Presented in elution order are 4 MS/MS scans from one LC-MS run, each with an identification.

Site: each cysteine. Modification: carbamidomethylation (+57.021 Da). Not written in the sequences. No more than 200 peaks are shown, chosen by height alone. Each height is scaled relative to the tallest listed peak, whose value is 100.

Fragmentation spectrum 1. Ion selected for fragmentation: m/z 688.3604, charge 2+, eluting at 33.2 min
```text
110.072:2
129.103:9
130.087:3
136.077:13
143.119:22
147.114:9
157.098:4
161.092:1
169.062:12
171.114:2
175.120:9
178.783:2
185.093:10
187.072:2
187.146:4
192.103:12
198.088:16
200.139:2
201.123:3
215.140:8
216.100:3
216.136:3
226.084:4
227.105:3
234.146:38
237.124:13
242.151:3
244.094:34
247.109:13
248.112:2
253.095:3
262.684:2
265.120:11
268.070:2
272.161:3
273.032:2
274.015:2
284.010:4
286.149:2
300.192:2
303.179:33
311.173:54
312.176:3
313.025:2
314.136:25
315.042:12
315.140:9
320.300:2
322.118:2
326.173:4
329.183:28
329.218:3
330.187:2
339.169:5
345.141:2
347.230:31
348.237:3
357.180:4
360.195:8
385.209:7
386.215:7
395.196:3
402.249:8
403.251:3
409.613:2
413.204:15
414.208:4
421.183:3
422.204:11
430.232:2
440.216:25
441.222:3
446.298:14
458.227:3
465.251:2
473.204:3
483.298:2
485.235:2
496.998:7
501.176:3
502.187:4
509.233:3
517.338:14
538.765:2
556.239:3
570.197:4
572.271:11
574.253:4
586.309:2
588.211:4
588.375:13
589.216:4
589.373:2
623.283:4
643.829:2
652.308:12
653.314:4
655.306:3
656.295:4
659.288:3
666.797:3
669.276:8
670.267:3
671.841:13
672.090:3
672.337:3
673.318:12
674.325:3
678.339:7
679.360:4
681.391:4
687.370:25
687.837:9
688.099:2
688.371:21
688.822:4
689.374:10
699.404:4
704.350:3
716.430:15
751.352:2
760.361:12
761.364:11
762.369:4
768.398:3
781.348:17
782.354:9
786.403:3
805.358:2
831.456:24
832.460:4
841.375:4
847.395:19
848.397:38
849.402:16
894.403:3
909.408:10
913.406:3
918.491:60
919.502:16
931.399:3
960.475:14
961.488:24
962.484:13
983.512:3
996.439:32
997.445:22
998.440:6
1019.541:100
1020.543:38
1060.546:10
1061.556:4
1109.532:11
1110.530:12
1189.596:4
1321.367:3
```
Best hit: Q[Deamidated]GGITSDQAAVISK
Confidence in the match: 0.99
Elemental formula: C57H98N16O23 | Theoretical neutral mass: 1374.6991 Da | Order not fixed by the main ion series: Q1-G2
What each peak is: 147.114 [y1], 234.146 [y2], 347.230 [y3], 446.298 [y4], 517.338 [y5], 588.375 [y6], 716.430 [y7], 831.456 [y8], 918.491 [y9], 1019.541 [y10], 187.072 [b2], 244.094 [b3], 357.180 [b4], 458.227 [b5], 129.103 [y1-H2O], 130.087 [y1-NH3], 216.136 [y2-H2O], 329.218 [y3-H2O], 699.404 [y7-NH3], 169.062 [b2-H2O], 226.084 [b3-H2O], 339.169 [b4-H2O], 440.216 [b5-H2O], 841.375 [b9-H2O], 216.100 [a3], 329.183 [a4], 430.232 [a5], 679.360 [precursor-H2O++], 242.151 [int(AAV)], 272.161 [int(GIT)], 300.192 [int(VIS)], 330.187 [a4 iso1], 348.237 [y3 iso1], 441.222 [b5-H2O iso1], 589.373 [y6 iso1], 832.460 [y8 iso1], 919.502 [y9 iso1], 1020.543 [y10 iso1]

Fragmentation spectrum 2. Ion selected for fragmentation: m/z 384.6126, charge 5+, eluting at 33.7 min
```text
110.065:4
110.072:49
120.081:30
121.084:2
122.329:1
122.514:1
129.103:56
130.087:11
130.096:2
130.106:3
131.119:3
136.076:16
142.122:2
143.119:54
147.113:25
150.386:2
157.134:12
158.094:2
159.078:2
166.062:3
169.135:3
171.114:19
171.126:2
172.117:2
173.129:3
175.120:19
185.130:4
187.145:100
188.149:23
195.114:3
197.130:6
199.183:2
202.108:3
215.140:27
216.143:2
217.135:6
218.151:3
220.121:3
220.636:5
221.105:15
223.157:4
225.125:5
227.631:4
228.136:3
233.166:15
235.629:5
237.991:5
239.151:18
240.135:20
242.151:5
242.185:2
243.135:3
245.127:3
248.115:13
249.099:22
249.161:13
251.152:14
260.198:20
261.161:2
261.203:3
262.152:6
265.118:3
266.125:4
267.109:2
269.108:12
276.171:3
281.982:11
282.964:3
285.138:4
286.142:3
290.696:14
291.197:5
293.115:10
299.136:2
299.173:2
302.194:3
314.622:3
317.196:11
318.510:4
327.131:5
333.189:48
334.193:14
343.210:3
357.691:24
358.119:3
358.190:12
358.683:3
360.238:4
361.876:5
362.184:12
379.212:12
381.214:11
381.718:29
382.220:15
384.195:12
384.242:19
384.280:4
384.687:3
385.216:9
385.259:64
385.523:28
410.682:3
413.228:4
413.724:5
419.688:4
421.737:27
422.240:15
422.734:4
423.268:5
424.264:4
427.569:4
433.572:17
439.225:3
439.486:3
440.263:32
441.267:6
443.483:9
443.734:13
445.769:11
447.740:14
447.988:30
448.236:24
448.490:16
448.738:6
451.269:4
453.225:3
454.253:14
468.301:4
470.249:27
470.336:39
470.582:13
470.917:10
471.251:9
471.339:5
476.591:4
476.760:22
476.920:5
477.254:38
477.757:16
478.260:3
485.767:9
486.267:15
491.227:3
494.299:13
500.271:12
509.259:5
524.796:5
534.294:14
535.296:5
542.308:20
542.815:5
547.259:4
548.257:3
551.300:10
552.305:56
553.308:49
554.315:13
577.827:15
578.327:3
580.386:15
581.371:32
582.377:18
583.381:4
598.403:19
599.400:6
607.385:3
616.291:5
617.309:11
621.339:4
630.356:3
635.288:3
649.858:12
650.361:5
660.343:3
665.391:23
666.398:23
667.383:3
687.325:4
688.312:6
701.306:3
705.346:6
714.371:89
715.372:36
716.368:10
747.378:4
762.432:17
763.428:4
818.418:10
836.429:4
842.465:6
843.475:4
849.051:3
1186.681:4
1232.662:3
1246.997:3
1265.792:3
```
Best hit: LQHLQ[Deamidated]GSALQKPFHASR
Confidence in the match: 0.98
Elemental formula: C85H135N27O24 | Theoretical neutral mass: 1918.0173 Da | Order not fixed by the main ion series: L1-Q2, G6-S7, P12-F13
What each peak is: 175.120 [y1], 262.152 [y2], 333.189 [y3], 470.249 [y4], 235.629 [y4++], 714.371 [y6], 357.691 [y6++], 842.465 [y7], 421.737 [y7++], 485.767 [y8++], 542.308 [y9++], 361.876 [y9+++], 577.827 [y10++], 649.858 [y12++], 433.572 [y12+++], 476.591 [y13+++], 242.151 [b2], 379.212 [b3], 621.339 [b5], 836.429 [b8], 158.094 [y1-NH3], 245.127 [y2-NH3], 453.225 [y4-NH3], 413.228 [y7-NH3++], 476.760 [y8-H2O++], 477.254 [y8-NH3++], 225.125 [b2-NH3], 362.184 [b3-NH3], 660.343 [b6-H2O], 747.378 [b7-H2O], 818.418 [b8-H2O], 110.072 [H immonium], 120.081 [F immonium], 121.084 [F immonium iso1], 334.193 [y3 iso1], 358.190 [y6++ iso1], 422.240 [y7++ iso1], 477.757 [y8-NH3++ iso1], 478.260 [y8-NH3++ iso2], 542.815 [y9++ iso1], 578.327 [y10++ iso1], 650.361 [y12++ iso1], 715.372 [y6 iso1], 843.475 [y7 iso1]

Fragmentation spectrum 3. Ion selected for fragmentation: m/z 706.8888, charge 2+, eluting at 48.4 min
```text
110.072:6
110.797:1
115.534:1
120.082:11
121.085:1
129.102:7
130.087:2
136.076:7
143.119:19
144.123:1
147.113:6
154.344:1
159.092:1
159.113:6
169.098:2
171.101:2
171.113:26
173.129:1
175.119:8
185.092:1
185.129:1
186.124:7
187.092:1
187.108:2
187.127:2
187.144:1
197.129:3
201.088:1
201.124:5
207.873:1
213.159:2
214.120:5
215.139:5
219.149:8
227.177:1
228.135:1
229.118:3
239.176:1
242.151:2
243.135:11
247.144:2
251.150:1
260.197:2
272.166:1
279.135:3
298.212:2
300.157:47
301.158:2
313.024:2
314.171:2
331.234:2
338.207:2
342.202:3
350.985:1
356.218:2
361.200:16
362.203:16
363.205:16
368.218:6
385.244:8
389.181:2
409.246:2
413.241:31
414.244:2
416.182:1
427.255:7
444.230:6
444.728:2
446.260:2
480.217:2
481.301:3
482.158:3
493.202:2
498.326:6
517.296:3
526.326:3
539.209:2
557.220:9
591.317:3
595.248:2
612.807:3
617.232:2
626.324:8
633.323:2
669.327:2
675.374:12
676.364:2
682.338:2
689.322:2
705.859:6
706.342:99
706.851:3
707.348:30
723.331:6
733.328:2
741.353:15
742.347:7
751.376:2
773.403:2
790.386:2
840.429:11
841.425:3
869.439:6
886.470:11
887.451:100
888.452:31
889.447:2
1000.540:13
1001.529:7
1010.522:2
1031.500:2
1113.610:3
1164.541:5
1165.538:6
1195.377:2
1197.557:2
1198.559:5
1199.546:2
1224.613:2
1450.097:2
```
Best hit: AVELLPDGTAN[Deamidated]LAK
Confidence in the match: 0.99
Elemental formula: C62H105N15O22 | Theoretical neutral mass: 1411.7559 Da | Order not fixed by the main ion series: A1-V2, G8-T9, L12-A13
What each peak is: 147.113 [y1], 331.234 [y3], 446.260 [y4], 517.296 [y5], 675.374 [y7], 790.386 [y8], 887.451 [y9], 444.230 [y9++], 1000.540 [y10], 1113.610 [y11], 171.113 [b2], 300.157 [b3], 413.241 [b4], 526.326 [b5], 129.102 [y1-H2O], 130.087 [y1-NH3], 201.124 [y2-NH3], 869.439 [y9-H2O], 143.119 [a2], 272.166 [a3], 385.244 [a4], 185.129 [int(LA)], 215.139 [int(EL-CO)], 227.177 [int(LL)], 229.118 [int(VE)], 243.135 [int(EL)], 338.207 [int(ELL-H2O)], 342.202 [int(VEL)], 356.218 [int(ELL)], 557.220 [int(PDGTAN[Deamidated])], 144.123 [a2 iso1], 301.158 [b3 iso1], 414.244 [b4 iso1], 444.728 [y9++ iso1], 888.452 [y9 iso1]

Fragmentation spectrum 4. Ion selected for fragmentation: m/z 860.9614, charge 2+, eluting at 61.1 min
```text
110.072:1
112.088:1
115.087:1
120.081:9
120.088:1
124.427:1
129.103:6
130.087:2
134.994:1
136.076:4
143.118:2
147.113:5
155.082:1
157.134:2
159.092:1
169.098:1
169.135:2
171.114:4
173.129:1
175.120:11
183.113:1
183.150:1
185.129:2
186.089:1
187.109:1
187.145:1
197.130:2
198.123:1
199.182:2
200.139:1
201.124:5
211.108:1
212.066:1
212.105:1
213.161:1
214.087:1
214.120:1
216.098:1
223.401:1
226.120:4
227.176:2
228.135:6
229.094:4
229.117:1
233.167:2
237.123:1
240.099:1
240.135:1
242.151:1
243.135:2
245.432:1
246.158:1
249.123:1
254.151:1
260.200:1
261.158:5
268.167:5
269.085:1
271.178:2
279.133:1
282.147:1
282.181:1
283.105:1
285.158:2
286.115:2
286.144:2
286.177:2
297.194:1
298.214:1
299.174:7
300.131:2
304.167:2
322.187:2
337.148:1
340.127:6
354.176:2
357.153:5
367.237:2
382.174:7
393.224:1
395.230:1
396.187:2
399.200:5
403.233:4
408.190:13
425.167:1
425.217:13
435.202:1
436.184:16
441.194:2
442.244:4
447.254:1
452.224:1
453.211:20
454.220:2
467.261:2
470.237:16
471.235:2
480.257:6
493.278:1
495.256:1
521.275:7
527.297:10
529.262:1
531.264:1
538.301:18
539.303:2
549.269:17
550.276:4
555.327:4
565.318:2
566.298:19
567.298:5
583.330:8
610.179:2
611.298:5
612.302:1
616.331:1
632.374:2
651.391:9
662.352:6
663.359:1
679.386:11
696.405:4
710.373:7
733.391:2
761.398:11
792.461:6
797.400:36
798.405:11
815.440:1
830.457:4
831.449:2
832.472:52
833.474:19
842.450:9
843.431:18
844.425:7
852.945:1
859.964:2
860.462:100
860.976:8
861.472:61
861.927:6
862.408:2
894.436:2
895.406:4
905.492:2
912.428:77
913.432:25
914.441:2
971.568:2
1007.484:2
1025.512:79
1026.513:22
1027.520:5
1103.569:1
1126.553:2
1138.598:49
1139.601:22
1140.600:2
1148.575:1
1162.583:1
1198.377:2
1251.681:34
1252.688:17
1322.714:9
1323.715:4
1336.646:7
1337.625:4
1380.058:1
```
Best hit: LGNNALLLN[Deamidated]SVMSAFR
Confidence in the match: 0.99
Elemental formula: C75H125N21O23S | Theoretical neutral mass: 1719.8978 Da | Order not fixed by the main ion series: L1-G2
What each peak is: 175.120 [y1], 322.187 [y2], 393.224 [y3], 480.257 [y4], 611.298 [y5], 710.373 [y6], 797.400 [y7], 912.428 [y8], 1025.512 [y9], 1138.598 [y10], 1251.681 [y11], 1322.714 [y12], 171.114 [b2], 285.158 [b3], 399.200 [b4], 470.237 [b5], 696.405 [b7], 895.406 [y8-NH3], 382.174 [b4-NH3], 452.224 [b5-H2O], 453.211 [b5-NH3], 565.318 [b6-H2O], 566.298 [b6-NH3], 679.386 [b7-NH3], 792.461 [b8-NH3], 143.118 [a2], 442.244 [a5], 157.134 [int(AL-CO)], 169.098 [int(SV-H2O)], 185.129 [int(AL)], 186.089 [int(NA)], 187.109 [int(SV)], 199.182 [int(LL-CO)], 227.176 [int(LL)], 229.094 [int(NN)], 286.115 [int(GNN)], 298.214 [int(ALL)], 299.174 [int(NAL)], 300.131 [int(NNA)], 357.153 [int(GNNA)], 112.088 [R-NH3 immonium], 120.081 [F immonium], 567.298 [b6-NH3 iso1], 612.302 [y5 iso1], 798.405 [y7 iso1], 913.432 [y8 iso1], 914.441 [y8 iso2], 1026.513 [y9 iso1], 1027.520 [y9 iso2], 1139.601 [y10 iso1], 1140.600 [y10 iso2], 1252.688 [y11 iso1], 1323.715 [y12 iso1]

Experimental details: In terms of species, the sample is from Homo sapiens. Digestion enzyme: trypsin. Fragment ions were generated by HCD.